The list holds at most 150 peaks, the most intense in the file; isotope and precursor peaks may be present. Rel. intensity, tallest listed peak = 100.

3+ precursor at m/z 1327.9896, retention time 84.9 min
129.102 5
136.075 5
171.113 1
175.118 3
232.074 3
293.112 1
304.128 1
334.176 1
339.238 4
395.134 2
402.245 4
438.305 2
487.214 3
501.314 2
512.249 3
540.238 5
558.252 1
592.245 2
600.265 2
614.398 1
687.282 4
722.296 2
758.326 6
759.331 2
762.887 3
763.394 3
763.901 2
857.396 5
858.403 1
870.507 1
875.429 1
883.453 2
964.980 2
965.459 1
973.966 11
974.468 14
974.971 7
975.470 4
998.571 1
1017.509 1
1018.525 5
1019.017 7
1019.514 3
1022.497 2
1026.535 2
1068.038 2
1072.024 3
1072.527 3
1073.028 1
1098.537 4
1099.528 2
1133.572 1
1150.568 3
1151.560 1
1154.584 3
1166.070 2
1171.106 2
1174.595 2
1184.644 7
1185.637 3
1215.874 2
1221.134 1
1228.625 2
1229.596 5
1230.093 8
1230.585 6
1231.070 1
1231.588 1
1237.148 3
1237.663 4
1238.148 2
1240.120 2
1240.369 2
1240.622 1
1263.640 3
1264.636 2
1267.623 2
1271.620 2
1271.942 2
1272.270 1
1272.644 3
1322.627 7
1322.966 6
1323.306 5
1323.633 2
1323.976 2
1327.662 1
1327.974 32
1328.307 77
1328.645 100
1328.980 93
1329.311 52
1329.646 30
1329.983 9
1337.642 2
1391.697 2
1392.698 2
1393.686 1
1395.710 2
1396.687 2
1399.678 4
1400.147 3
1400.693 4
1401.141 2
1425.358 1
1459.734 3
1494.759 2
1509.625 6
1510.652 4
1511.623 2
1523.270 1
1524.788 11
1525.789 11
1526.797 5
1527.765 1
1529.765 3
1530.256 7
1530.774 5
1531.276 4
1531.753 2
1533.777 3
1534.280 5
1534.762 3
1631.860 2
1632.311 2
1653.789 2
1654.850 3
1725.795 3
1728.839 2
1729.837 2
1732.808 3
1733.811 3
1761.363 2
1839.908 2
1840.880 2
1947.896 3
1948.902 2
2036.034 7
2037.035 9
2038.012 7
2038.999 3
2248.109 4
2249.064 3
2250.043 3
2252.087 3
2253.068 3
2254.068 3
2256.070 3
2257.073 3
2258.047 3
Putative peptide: VAYEGSDSEKGEGAEPLKVPVWEPQDWQQQLVNIR, probable, 90%
Chemical formula: C177H269N47O58
Calculated mass: 3980.9545 Da
Precursor mass error: -1.9 ppm
Explained intensity: 21%
Bond coverage: 16 of 34
Organism: Homo sapiens
Neutral mass: 3980.947 Da
Annotated peaks:
175.118 y1
402.245 y3
501.314 y4
614.398 y5
870.507 y7
998.571 y8
1184.644 y9
1524.788 y12
762.887 y12²⁺
1839.908 y14
2036.034 y16
1018.525 y16²⁺
1068.038 y17²⁺
1237.148 y20²⁺
171.113 b2
334.176 b3
722.296 b7
1509.625 b15
973.966 b19²⁺
1022.497 b20²⁺
1072.024 b21²⁺
1229.596 b23²⁺
1399.678 b26²⁺
965.459 b19-NH3²⁺
1732.808 b31-NH3²⁺
339.238 int. PLK
438.305 int. PLKV
512.249 int. PVWE
136.075 imm. Y
763.394 y12²⁺+i
763.901 y12²⁺+2i
974.468 b19²⁺+i
974.971 b19²⁺+2i
975.470 b19²⁺+3i
1072.527 b21²⁺+i
1073.028 b21²⁺+2i
1185.637 y9+i
1230.093 b23²⁺+i
1230.585 b23²⁺+2i
1525.789 y12+i
1526.797 y12+2i
2037.035 y16+i

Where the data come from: The sample comes from Homo sapiens. Experimental condition: extract: whole proteome; method: triplex SILAC (light/medium/heavy), basic reversed-phase fractionation, Q Exactive; silac mix: light lenalidomide 1 uM, medium lenalidomide 10 uM, heavy DMSO; fraction: 15. Proteins were proteolysed with trypsin. The experiment used HCD for fragmentation.